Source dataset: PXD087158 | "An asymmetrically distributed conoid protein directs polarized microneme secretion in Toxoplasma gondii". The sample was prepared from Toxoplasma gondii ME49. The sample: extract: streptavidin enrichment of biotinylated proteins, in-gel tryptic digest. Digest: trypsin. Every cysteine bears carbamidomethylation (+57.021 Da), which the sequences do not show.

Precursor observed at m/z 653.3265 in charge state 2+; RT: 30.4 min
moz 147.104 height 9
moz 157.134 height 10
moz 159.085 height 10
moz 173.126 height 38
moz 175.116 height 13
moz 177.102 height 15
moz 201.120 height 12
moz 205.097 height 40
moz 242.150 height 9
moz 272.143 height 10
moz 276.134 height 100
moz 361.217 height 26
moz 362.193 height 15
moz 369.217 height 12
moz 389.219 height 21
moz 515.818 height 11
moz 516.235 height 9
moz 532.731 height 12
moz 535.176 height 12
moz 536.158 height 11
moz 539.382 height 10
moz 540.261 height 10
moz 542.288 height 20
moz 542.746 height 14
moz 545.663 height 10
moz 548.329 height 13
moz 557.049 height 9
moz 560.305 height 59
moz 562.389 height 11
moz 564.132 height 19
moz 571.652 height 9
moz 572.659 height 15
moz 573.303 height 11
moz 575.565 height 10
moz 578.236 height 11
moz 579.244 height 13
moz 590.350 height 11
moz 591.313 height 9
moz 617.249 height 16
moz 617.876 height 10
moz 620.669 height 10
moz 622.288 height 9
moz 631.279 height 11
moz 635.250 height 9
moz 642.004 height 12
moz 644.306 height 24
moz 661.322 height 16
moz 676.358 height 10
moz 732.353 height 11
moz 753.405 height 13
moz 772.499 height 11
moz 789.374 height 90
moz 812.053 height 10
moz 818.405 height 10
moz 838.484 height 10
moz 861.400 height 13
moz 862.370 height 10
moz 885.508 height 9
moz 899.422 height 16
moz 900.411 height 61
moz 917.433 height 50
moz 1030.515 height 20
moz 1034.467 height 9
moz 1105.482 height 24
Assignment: GFAIQGGDPTGTGK
P(correct): 90%
Runners-up: none
Formula: C56H88N16O20
Theoretical neutral mass: 1304.6361 Da
Explained intensity: 44%
Backbone bonds with an ion: 6 of 13
Organism: Toxoplasma gondii
Peak identities: 177.102 = a2, 205.097 = b2, 242.150 = internal IQ, 276.134 = b3, 389.219 = b4, 542.288 = y6-H2O, 560.305 = y6, 732.353 = y8, 789.374 = y9, 899.422 = y10-H2O, 900.411 = y10-NH3, 917.433 = y10, 1030.515 = y11